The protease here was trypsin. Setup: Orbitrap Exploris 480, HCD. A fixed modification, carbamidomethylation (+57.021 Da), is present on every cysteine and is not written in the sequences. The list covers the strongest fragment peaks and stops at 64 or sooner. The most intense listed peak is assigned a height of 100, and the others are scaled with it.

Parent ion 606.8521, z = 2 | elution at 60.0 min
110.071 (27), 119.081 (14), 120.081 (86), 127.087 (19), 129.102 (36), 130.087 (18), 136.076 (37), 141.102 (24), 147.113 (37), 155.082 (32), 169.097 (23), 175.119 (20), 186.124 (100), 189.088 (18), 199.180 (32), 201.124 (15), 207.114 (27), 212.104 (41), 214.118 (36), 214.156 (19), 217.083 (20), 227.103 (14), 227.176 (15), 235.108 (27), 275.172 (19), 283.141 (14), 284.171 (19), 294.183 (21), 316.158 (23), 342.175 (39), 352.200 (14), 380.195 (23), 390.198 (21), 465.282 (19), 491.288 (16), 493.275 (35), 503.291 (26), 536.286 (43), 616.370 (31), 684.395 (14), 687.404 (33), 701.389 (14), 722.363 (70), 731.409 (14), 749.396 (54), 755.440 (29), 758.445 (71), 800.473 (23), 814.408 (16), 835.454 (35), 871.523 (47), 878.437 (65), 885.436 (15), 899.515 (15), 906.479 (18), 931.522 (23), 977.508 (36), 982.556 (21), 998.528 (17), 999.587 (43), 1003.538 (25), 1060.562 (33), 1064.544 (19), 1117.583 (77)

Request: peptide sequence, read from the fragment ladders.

The precursor sits at m/z 606.8521 with charge 2+, so the neutral mass is 1211.690 Da.

y ions in order from the C-terminus, measured from water plus a proton (19.018):
y1 147.113: +128.095 = K
y2 275.172: +128.059 = Q
y3 390.198: +115.026 = D
y4 503.291: +113.093 = L/I
y5 616.370: +113.079 = L/I
y6 687.404: +71.034 = A
y7 758.445: +71.041 = A
y8 871.523: +113.078 = L/I
y9 999.587: +128.064 = Q
MH+ minus the last y ion: 213.11 = maybe G + R, or N + V; order not shown

b series read N-terminus first; origin at a proton (1.007):
b2 214.118: +213.111 = maybe G + R, or N + V; order not shown
b3 342.175: +128.057 = Q

From these steps alone: [gap 213.111]QLAALLDQK. L is written for L/I.

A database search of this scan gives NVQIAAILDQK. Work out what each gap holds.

Gap 213.111 -> NV (213.111)
Whole peptide: calculated 1211.687 Da, measured 1211.690.

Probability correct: 99%
Explained peaks:
- 147.113: y1
- 275.172: y2
- 390.198: y3
- 503.291: y4
- 616.370: y5
- 687.404: y6
- 758.445: y7
- 871.523: y8
- 999.587: y9
- 214.118: b2
- 342.175: b3
- 129.102: y1-H2O
- 130.087: y1-NH3
- 982.556: y9-NH3
- 491.288: y9-H2O^2+
- 186.124: a2